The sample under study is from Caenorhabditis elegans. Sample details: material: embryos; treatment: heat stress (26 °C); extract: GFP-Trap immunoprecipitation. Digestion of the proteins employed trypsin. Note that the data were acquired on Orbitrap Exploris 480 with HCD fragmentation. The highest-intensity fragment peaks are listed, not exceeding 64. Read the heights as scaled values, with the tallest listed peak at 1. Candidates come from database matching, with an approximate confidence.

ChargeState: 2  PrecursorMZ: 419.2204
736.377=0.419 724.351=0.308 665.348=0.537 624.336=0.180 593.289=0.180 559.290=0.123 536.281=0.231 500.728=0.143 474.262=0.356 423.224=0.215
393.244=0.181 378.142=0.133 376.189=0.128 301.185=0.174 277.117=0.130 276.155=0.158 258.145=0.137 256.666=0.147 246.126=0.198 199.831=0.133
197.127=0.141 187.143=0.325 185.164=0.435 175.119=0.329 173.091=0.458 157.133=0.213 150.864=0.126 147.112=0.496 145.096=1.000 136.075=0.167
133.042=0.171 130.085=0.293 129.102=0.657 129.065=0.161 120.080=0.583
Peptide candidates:
1. TAELFEK - 0.98
Mods: none | Precursor error: -2.1 ppm | Share of listed intensity explained: 52% | Source protein: PH domain-containing protein (CELE_F10G8.8, G5EE23) | Stretches of unproven order: E3-L4
Peak assignments: 145.10: a2, 129.10: y1-H2O, 120.08: immonium F, 665.35: y5, 147.11: y1, 173.09: b2, 736.38: y6, 130.09: y1-NH3, 423.22: y3, 276.16: y2, 258.15: y2-H2O, 277.12: internal FE